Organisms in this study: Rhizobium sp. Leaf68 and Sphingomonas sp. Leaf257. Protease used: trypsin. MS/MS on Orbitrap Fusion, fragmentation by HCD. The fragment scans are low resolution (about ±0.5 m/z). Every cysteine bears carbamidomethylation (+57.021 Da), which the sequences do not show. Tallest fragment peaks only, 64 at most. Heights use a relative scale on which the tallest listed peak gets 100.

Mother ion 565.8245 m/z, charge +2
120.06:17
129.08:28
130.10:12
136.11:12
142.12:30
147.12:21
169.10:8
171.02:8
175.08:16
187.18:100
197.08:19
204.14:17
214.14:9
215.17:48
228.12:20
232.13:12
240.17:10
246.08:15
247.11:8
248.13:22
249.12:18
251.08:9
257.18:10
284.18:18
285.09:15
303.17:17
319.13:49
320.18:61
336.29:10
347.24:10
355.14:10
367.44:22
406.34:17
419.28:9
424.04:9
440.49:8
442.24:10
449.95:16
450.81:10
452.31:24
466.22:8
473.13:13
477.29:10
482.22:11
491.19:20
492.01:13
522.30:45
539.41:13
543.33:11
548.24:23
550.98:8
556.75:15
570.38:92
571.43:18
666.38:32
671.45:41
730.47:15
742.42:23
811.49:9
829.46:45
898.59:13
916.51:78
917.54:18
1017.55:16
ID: ITSSATPGLVGK (99%)
Modifications: none | Formula: C49H87N13O17 | Precursor error: +0.1 ppm | Share of listed intensity explained: 48% | Bond coverage: 9 of 11
Fragment matches: {"129.08": "y1-H2O", "147.12": "y1", "187.18": "a2", "197.08": "b2-H2O", "204.14": "y2", "215.17": "b2", "284.18": "b3-H2O", "303.17": "y3", "336.29": "y7²⁺", "442.24": "b5-H2O", "543.33": "b6-H2O", "556.75": "prec-H2O²⁺", "570.38": "y6", "571.43": "y6 M+1", "671.45": "y7", "742.42": "y8", "811.49": "y9-H2O", "829.46": "y9", "916.51": "y10", "917.54": "y10 M+1", "1017.55": "y11"}